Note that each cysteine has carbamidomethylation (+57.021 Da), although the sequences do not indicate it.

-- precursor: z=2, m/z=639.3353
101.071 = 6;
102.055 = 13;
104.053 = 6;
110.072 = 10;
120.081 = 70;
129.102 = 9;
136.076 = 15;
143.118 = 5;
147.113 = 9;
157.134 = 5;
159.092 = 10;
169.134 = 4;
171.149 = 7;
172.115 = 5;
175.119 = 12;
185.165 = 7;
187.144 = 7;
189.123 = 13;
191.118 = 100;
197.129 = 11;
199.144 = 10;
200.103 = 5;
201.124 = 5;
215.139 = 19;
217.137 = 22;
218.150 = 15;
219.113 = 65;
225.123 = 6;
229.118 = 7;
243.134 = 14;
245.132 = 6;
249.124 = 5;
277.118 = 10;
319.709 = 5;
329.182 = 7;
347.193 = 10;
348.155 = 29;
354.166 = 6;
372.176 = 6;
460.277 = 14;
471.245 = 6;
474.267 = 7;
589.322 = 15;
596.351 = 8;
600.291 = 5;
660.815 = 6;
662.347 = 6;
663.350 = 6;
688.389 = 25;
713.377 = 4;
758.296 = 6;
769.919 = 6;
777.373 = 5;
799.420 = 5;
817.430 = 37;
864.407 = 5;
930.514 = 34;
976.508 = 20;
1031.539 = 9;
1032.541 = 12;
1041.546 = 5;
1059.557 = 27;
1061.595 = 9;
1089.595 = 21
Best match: AFELEVELEAK
Conf.: very strong, 99%
Mods: none
Formula: C58H92N12O20
Calculated monoisotopic mass: 1276.6551 Da
Intensity explained: 65%
Cleavages seen: 9 of 10
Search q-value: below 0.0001
Protein match: UTP--glucose-1-phosphate uridylyltransferase (galU, Q0K840)
Taxon: Cupriavidus necator
Neutral mass: 1276.656 Da
Order not shown by the fragments: A1-F2
Assigned peaks: y(1) 147.113 | y(2) 218.150 | y(3) 347.193 | y(4) 460.277 | y(5) 589.322 | y(6) 688.389 | y(7) 817.430 | y(8) 930.514 | y(9) 1059.557 | b(2) 219.113 | b(3) 348.155 | y(1)-H2O 129.102 | y(2)-NH3 201.124 | y(3)-H2O 329.182 | y(7)-H2O 799.420 | y(9)-H2O 1041.546 | a(2) 191.118 | int. EL-CO 215.139 | int. EL-H2O 225.123 | int. EV 229.118 | int. EL 243.134 | int. FE-CO 249.124 | int. FE 277.118 | int. ELE-H2O 354.166 | int. ELE 372.176 | int. ELEV 471.245 | immonium E 102.055 | immonium F 120.081

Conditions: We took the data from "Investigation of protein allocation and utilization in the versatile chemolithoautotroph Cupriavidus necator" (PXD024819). Taxonomy: Cupriavidus necator H16. The sample: strain: H16 (DSM 428); genome: GCA_000009285.2; material: whole cells; setting: chemostat steady state; medium: minimal medium, ammonium limitation (fructose carbon source); dilution rate: 0.20 per hour. Protease: trypsin. Instrument: Q Exactive HF (fragmentation by HCD).